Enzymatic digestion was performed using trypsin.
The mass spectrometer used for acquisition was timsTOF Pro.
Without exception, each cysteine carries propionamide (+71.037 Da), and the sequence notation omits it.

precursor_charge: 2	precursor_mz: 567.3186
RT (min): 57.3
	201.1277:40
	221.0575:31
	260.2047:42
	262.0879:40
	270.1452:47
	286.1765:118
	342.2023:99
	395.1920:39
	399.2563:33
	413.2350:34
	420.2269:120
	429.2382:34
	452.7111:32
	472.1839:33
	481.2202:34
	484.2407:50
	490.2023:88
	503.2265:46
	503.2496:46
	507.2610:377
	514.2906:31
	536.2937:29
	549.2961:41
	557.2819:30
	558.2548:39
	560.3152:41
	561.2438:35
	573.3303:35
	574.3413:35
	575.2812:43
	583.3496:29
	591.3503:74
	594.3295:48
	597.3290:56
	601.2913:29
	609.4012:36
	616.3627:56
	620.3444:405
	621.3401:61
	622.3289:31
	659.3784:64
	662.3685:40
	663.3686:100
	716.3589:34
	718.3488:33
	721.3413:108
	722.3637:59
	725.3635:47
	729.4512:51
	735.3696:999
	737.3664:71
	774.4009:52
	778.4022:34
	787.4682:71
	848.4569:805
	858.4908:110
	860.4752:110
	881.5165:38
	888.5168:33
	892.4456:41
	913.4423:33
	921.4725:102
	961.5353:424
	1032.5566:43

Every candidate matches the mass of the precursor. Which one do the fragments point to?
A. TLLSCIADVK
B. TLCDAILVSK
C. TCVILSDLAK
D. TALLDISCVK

TALLDISCVK, listed as D.

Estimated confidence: 0.99
Annotation: [(735.3696, "y6"), (848.4569, "y7"), (961.5353, "y8"), (620.3444, "y5"), (507.2610, "y4"), (420.2269, "y3"), (286.1765, "b3"), (342.2023, "int LLD"), (1032.5566, "y9"), (262.0879, "int SC"), (399.2563, "b4"), (718.3488, "y6-NH3"), (514.2906, "b5")]